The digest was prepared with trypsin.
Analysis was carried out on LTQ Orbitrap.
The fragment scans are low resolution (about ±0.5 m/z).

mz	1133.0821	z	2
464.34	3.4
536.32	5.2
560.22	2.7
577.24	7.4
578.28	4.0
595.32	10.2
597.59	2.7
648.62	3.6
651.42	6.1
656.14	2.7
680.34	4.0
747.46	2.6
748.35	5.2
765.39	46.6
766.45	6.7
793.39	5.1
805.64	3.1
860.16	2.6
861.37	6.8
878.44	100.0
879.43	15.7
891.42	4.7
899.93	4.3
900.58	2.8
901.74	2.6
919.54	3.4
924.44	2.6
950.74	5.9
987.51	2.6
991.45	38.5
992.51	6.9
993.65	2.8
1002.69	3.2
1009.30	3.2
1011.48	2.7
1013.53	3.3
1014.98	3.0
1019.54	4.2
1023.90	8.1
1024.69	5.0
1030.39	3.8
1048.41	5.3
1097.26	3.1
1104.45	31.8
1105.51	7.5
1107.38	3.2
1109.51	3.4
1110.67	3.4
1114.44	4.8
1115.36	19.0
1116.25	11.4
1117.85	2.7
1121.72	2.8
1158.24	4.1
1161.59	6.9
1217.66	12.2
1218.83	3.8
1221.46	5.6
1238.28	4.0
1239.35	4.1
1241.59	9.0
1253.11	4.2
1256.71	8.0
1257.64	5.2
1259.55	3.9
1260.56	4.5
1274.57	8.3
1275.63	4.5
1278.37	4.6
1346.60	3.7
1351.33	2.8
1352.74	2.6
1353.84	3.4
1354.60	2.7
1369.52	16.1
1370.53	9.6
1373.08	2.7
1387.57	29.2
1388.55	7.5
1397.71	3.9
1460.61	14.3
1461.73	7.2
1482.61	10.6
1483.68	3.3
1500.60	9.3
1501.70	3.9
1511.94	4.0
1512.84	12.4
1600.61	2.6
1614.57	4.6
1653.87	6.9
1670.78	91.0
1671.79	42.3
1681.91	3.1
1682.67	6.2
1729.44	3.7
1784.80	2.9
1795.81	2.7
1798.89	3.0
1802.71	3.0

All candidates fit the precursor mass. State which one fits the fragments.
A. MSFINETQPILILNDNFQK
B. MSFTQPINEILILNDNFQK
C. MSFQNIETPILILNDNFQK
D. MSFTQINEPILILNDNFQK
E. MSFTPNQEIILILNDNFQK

It's B: MSFTQPINEILILNDNFQK. The matched b and y ions number 16 for A, 24 for B, 16 for C, 20 for D and 18 for E.

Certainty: very strong, 99%
Ion assignments:
536.32	y4
651.42	y5
765.39	y6
878.44	y7
991.45	y8
1104.45	y9
1217.66	y10
1346.60	y11
1460.61	y12
1670.78	y14
1798.89	y15
1023.90	y17++
595.32	b5
919.54	b8
1048.41	b9
1161.59	b10
1274.57	b11
1387.57	b12
1500.60	b13
748.35	y6-NH3
861.37	y7-NH3
1653.87	y14-NH3
577.24	b5-H2O
1030.39	b9-H2O
1256.71	b11-H2O
1369.52	b12-H2O
1482.61	b13-H2O
766.45	y6 isotope
879.43	y7 isotope
992.51	y8 isotope
1105.51	y9 isotope
1218.83	y10 isotope
1275.63	b11 isotope
1370.53	b12-H2O isotope
1388.55	b12 isotope
1461.73	y12 isotope
1501.70	b13 isotope
1671.79	y14 isotope